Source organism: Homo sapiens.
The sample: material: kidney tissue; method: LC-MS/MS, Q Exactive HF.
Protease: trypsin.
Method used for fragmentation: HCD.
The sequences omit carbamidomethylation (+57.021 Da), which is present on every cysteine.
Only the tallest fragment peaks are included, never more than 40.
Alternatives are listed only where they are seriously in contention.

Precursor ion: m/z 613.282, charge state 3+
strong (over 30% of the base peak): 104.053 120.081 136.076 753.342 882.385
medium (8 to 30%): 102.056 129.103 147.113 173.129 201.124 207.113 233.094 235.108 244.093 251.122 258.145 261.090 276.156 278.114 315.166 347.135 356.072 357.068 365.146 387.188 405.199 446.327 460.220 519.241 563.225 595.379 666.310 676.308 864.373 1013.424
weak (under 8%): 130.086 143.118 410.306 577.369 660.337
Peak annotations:
102.056 immonium E
104.053 immonium M
120.081 immonium F
129.103 y1-18
130.086 y1-17
136.076 immonium Y
147.113 y1
173.129 internal-SL-28
201.124 internal-SL
207.113 internal-SF-28
235.108 internal-SF
244.093 internal-NE
251.122 y4-18(2+)
258.145 y2-18
261.090 b2-17
276.156 y2
278.114 b2
315.166 internal-NSL
347.135 b3-18
365.146 b3
387.188 y3-18
405.199 y3
460.220 b4-18
519.241 y4
660.337 b6-18
666.310 y5
753.342 y6
864.373 y7-18
882.385 y7
1013.424 y8
What it could be: {"YNSLLSFMESFNEEK": "99%"}
PTMs: none
Formula: C82H120N18O28S
Monoisotopic mass: 1836.8240 Da
From protein: Nesprin-2 (SYNE2, Q8WXH0)
Residues: 329-343
Measured neutral mass: 1836.824 Da
Order taken from the database: Y1-N2, L4-F7